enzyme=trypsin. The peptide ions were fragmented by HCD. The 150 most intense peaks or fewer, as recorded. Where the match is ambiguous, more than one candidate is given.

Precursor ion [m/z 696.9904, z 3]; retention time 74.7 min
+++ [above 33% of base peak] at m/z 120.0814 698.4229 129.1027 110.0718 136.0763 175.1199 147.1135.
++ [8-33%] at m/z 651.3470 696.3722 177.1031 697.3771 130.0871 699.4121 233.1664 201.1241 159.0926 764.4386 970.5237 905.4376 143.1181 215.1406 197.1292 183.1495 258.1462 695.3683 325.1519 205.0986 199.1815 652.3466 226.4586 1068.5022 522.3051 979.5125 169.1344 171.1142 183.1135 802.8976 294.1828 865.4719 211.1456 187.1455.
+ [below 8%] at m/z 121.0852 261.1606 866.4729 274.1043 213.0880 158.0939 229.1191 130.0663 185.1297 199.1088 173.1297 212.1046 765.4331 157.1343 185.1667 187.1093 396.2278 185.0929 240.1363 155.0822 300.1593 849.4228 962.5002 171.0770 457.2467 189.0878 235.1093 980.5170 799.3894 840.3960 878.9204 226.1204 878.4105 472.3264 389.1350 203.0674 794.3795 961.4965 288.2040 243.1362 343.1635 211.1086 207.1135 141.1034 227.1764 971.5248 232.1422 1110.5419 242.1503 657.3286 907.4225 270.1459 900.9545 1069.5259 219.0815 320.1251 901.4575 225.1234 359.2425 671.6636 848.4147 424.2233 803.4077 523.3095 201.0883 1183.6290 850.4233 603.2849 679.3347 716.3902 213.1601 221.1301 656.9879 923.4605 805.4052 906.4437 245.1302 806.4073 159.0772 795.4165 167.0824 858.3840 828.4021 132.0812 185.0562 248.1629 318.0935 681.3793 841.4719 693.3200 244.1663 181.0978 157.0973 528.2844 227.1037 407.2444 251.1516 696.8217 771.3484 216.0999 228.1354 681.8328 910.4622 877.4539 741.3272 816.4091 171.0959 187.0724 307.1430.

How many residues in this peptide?
Number of residues: 19.

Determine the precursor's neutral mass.
Subtract 1.00728 from the m/z and multiply the result by 3: 2087.949 Da.

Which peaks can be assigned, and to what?
ion	m/z
immonium F	120.0814
immonium F M+1	121.0852
y1-NH3	158.0939
y1	175.1199
a2	177.1031
b2	205.0986
int SDA	274.1043
y2	288.2040
int DSD	318.0935
b3	320.1251
y4	522.3051
y4 M+1	523.3095
y5	651.3470
y5 M+1	652.3466
y6	764.4386
y7	865.4719
y7 M+1	866.4729
y8-H2O	961.4965
y8-NH3	962.5002
y8	979.5125
y8 M+1	980.5170

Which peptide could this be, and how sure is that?
GFDSDAVEASMNTIEFSLR
Match confidence: high, 99%

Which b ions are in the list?
b2 and b3.